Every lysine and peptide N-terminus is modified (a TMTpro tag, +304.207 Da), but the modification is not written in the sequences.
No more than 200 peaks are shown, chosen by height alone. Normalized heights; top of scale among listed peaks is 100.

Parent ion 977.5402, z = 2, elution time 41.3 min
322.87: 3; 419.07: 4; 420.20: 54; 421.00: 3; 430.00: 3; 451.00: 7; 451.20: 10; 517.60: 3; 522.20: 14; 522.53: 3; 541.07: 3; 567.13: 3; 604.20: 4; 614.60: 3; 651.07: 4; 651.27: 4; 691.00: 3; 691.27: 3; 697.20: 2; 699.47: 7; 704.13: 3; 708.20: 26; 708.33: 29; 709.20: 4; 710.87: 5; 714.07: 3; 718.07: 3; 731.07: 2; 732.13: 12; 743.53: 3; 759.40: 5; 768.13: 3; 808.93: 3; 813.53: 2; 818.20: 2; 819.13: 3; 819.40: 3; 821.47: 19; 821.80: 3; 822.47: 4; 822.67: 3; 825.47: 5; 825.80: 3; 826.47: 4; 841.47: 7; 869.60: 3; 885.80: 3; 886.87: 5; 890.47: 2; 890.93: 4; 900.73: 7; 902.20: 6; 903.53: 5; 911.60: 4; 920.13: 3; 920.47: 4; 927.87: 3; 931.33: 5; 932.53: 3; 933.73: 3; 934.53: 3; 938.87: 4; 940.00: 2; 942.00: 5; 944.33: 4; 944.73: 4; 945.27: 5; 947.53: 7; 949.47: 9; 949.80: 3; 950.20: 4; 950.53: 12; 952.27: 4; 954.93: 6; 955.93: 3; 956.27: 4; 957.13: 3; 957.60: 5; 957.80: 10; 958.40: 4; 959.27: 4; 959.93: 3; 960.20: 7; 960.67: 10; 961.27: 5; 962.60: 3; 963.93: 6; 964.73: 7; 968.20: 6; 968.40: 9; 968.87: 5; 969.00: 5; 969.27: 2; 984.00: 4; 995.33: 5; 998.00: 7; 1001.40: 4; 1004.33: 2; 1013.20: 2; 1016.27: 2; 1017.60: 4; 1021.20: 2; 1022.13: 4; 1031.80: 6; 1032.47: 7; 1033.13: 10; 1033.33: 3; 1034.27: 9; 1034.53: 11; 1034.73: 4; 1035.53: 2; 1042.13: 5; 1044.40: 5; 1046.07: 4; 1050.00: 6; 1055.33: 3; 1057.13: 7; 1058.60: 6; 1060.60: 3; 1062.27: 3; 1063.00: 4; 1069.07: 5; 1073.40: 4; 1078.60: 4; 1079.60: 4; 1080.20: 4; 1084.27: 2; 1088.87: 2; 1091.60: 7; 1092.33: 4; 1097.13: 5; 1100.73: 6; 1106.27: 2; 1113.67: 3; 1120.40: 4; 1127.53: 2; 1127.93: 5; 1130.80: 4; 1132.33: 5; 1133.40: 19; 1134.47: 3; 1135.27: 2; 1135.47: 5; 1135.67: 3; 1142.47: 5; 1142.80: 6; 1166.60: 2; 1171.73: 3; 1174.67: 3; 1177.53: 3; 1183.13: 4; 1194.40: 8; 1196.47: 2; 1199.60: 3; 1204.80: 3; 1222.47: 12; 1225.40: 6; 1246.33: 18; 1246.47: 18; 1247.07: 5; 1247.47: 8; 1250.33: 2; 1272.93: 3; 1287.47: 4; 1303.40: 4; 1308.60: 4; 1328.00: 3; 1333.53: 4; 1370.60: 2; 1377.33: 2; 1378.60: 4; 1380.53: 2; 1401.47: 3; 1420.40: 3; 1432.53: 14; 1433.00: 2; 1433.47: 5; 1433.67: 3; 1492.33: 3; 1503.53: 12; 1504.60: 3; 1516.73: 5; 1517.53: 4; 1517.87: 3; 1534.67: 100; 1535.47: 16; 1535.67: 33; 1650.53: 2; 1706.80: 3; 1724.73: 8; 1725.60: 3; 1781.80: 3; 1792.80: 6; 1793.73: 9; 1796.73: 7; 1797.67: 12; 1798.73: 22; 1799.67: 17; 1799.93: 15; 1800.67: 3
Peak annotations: 451.20: y1 | 522.20: y2 | 651.27: y3 | 708.33: y4 | 821.47: y5 | 1034.53: y7 | 1135.47: y8 | 1222.47: y9 | 1534.67: y12 | 420.20: b1 | 604.20: b3 | 732.13: b4 | 819.40: b5 | 1133.40: b8 | 1246.33: b9 | 1432.53: b11 | 1503.53: b12 | 968.40: prec-H2O++ | 709.20: y4 13C | 1134.47: b8 13C | 1504.60: b12 13C
Ranked matches:
#1 DPSQSTNVLGEAK 99%
Chemical formula: C71[13C]14H142N18[15N]4O29; Calculated monoisotopic mass: 1953.0664 Da; Measured neutral mass: 1953.066 Da; Peptide ends: one end was not made by the enzyme; Order not fixed by the main ion series: P2-S3, N7-V8

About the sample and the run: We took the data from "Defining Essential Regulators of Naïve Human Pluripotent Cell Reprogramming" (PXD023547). Source species: Homo sapiens. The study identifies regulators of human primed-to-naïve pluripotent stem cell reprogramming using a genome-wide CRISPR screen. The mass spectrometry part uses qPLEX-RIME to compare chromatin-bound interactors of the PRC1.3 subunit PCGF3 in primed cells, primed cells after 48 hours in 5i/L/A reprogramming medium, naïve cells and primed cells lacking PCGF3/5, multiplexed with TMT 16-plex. Dual cross-linking (DSG, formaldehyde), feeder depletion, nuclear chromatin sonication, anti-PCGF3+5 immunoprecipitation, on-bead trypsin digestion, TMT 16-plex labelling (qPLEX-RIME), Orbitrap Fusion Lumos LC-MS/MS; processed in Proteome Discoverer. Conditions of this sample: material: pluripotent stem cell chromatin; extract: anti-PCGF3+5 chromatin immunoprecipitation (RIME). The sample was digested using trypsin. The fragmentation method was CID, and the measurements were made on Orbitrap Fusion Lumos. Fragment masses are of low resolution, good to about 0.5 m/z.